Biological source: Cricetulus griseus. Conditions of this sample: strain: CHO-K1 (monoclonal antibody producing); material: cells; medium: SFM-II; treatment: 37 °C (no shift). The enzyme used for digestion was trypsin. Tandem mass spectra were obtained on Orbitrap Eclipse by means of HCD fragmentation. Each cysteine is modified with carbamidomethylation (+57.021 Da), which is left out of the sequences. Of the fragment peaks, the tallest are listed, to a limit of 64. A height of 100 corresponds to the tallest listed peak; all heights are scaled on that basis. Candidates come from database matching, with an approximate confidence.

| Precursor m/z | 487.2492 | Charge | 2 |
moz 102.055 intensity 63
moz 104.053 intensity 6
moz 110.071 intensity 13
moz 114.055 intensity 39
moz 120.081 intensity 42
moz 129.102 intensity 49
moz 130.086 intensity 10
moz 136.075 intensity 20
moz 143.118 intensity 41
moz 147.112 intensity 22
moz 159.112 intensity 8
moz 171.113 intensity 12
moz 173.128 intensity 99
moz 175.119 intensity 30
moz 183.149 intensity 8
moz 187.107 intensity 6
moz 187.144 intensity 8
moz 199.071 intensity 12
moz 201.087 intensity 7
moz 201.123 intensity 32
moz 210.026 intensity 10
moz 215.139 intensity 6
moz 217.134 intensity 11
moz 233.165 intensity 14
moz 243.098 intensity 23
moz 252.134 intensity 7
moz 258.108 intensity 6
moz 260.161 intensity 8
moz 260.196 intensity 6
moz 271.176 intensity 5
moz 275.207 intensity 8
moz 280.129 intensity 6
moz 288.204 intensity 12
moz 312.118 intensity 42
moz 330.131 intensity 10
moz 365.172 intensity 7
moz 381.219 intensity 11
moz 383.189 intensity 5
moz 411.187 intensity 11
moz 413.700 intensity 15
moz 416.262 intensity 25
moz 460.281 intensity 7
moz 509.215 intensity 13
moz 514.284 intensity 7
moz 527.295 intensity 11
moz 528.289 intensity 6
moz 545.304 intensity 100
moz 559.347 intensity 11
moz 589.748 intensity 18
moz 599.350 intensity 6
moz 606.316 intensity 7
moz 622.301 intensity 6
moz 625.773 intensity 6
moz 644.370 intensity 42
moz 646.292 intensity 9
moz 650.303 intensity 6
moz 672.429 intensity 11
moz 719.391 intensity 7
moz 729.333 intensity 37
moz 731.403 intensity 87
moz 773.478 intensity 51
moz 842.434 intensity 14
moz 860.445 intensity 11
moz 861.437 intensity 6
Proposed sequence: (ac)-AESVEQLR (prob. 99%)
Molecular formula: C40H68N12O16 | Share of listed intensity explained: 42% | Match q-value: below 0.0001 | Order not fixed by the main ion series: none
Assigned peaks:
moz 102.055 intensity 63 ann Imm-E
moz 104.053 intensity 6 ann none
moz 110.071 intensity 13 ann none
moz 114.055 intensity 39 ann b1+
moz 120.081 intensity 42 ann none
moz 129.102 intensity 49 ann none
moz 130.086 intensity 10 ann none
moz 136.075 intensity 20 ann none
moz 143.118 intensity 41 ann none
moz 147.112 intensity 22 ann none
moz 159.112 intensity 8 ann none
moz 171.113 intensity 12 ann none
moz 173.128 intensity 99 ann none
moz 175.119 intensity 30 ann y1+
moz 183.149 intensity 8 ann none
moz 187.107 intensity 6 ann none
moz 187.144 intensity 8 ann none
moz 199.071 intensity 12 ann none
moz 201.087 intensity 7 ann none
moz 201.123 intensity 32 ann none
moz 210.026 intensity 10 ann none
moz 215.139 intensity 6 ann none
moz 217.134 intensity 11 ann none
moz 233.165 intensity 14 ann none
moz 243.098 intensity 23 ann b2+
moz 252.134 intensity 7 ann none
moz 258.108 intensity 6 ann none
moz 260.161 intensity 8 ann none
moz 260.196 intensity 6 ann none
moz 271.176 intensity 5 ann y2-NH3+
moz 275.207 intensity 8 ann none
moz 280.129 intensity 6 ann none
moz 288.204 intensity 12 ann y2+
moz 312.118 intensity 42 ann b3-H2O+
moz 330.131 intensity 10 ann b3+
moz 365.172 intensity 7 ann none
moz 381.219 intensity 11 ann none
moz 383.189 intensity 5 ann none
moz 411.187 intensity 11 ann b4-H2O+
moz 413.700 intensity 15 ann none
moz 416.262 intensity 25 ann y3+
moz 460.281 intensity 7 ann none
moz 509.215 intensity 13 ann none
moz 514.284 intensity 7 ann none
moz 527.295 intensity 11 ann y4-H2O+
moz 528.289 intensity 6 ann none
moz 545.304 intensity 100 ann y4+
moz 559.347 intensity 11 ann none
moz 589.748 intensity 18 ann none
moz 599.350 intensity 6 ann none
moz 606.316 intensity 7 ann none
moz 622.301 intensity 6 ann none
moz 625.773 intensity 6 ann none
moz 644.370 intensity 42 ann y5+
moz 646.292 intensity 9 ann none
moz 650.303 intensity 6 ann none
moz 672.429 intensity 11 ann none
moz 719.391 intensity 7 ann none
moz 729.333 intensity 37 ann none
moz 731.403 intensity 87 ann y6+
moz 773.478 intensity 51 ann none
moz 842.434 intensity 14 ann y7-H2O+
moz 860.445 intensity 11 ann y7+
moz 861.437 intensity 6 ann none